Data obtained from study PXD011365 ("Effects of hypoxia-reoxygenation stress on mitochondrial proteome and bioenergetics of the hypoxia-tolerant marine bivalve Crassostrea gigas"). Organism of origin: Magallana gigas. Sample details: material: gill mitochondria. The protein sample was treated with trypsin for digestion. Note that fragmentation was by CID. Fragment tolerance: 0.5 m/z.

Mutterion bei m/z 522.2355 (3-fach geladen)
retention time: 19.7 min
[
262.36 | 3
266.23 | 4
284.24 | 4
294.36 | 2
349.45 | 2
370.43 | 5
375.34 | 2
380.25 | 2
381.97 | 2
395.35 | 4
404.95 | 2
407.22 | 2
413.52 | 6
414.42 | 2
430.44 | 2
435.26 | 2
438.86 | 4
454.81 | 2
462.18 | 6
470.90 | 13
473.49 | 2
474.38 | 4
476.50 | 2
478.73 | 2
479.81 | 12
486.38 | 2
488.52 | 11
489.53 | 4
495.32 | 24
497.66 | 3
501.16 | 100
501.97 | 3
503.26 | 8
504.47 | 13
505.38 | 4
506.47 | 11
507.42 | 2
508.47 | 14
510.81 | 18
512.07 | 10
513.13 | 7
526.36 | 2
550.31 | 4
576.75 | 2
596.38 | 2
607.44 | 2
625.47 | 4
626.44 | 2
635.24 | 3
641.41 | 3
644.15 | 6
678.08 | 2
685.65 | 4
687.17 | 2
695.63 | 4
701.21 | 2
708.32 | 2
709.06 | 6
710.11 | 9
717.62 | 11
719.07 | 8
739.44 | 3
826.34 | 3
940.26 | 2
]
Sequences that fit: {"M[+15.9949]MRDM[+15.9949]ENVLEHK": "50%", "MM[+15.9949]RDM[+15.9949]ENVLEHK": "45%"}
Same sequence; the site is what is uncertain.
Annotation for the leading candidate: y2 284.24, y6++ 370.43, b3 435.26, b7++ 470.90, y8++ or y4-H2O 508.47, y4 526.36, b4 550.31, y5 625.47, y5 M+1 626.44, b11++ 710.11, y6 739.44, b6 826.34